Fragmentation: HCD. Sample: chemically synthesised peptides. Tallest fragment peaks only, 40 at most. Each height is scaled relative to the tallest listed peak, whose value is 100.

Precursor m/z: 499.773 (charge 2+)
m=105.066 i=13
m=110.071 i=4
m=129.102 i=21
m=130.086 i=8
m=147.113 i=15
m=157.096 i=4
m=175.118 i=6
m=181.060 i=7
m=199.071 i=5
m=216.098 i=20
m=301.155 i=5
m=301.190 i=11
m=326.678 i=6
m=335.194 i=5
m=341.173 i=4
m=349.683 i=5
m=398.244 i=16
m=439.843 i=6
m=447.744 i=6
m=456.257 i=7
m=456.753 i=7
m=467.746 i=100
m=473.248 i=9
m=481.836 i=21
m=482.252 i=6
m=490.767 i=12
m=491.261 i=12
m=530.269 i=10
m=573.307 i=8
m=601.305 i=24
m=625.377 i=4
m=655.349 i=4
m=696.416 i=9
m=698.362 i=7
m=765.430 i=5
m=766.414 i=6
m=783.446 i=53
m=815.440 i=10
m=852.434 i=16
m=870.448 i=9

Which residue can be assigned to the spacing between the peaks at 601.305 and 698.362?
The gap is 97.057, which matches proline (P), residue mass 97.053.

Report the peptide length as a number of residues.
It contains 10 residues.

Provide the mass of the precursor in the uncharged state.
997.531 Da, where the mass equals 2 times (m/z − 1.00728).

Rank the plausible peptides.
{"SQSARAPPGK": "99%"}

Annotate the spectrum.
y1-H2O	129.10
y1-NH3	130.09
y1	147.11
b2-NH3	199.07
b2	216.10
b6²⁺	301.16
y3	301.19
b7-NH3²⁺	341.17
b7²⁺	349.68
y4	398.24
y9-NH3²⁺	447.74
y9²⁺	456.26
prec-H2O²⁺	490.77
prec-NH3²⁺	491.26
b5	530.27
a6	573.31
b6	601.31
y6	625.38
y7	696.42
b7	698.36
y8-H2O	765.43
y8-NH3	766.41
y8	783.45
b9	852.43

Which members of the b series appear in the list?
b2, b5, b6, b7 and b9.

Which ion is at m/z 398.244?
At m/z 398.244: y4, corresponding to the last 4 residues (PPGK), charge 1+.

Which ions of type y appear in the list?
y1, y3, y4, y6, y7, y8 and y9.